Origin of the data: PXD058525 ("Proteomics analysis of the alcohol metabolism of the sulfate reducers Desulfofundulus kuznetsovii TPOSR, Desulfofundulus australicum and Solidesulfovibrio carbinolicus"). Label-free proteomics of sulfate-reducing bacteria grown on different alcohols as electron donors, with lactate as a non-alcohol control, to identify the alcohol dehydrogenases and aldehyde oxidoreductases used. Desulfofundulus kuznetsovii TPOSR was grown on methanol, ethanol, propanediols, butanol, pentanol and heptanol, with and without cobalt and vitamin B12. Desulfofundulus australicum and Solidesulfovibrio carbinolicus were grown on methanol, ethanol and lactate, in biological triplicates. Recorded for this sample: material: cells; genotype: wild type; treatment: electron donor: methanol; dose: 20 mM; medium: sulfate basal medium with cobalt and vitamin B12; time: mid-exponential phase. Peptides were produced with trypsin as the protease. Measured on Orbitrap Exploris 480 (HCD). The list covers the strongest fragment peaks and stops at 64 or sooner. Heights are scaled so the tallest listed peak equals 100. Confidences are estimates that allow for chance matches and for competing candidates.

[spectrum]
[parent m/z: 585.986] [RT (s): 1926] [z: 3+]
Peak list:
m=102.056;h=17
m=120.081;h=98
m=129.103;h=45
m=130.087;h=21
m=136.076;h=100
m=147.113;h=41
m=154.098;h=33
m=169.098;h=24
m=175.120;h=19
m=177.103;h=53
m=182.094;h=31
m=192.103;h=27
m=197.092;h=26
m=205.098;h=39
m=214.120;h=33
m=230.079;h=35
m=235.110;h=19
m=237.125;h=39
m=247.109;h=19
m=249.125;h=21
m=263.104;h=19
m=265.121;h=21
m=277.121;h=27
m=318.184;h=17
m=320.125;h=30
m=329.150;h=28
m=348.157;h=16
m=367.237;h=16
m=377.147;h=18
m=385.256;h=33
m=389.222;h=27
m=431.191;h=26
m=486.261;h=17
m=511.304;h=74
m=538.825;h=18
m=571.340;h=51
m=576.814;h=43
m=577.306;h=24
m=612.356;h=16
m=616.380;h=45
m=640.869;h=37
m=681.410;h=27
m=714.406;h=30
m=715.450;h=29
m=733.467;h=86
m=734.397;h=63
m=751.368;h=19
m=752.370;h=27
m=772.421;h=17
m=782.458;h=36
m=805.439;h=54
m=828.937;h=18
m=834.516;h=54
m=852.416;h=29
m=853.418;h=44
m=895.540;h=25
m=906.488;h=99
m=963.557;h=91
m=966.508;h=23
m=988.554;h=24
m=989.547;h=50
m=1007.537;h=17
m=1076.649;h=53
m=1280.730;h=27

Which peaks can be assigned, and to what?
m/z 147.113: y1
m/z 733.467: y6
m/z 367.237: y6^2
m/z 834.516: y7
m/z 963.557: y8
m/z 1076.649: y9
m/z 538.825: y9^2
m/z 612.356: y10^2
m/z 1280.730: y11
m/z 640.869: y11^2
m/z 714.406: y12^2
m/z 828.937: y14^2
m/z 214.120: b2
m/z 329.150: b3
m/z 129.103: y1-H2O
m/z 130.087: y1-NH3
m/z 197.092: b2-NH3
m/z 318.184: internal GFI
m/z 320.125: internal DFG
m/z 377.147: internal NDF
m/z 389.222: internal PYK
m/z 102.056: imm E
m/z 120.081: imm F
m/z 136.076: imm Y

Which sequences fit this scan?
VNDFGFIETPYKVVK
Match confidence: almost certain
Likely interfering peptide: YTTAYWPLR, 2+, precursor 585.81. Ions: y1 175.120, b2 265.121, y3 385.256, y4 571.340, y6 805.439, y7 906.488, y8 1007.537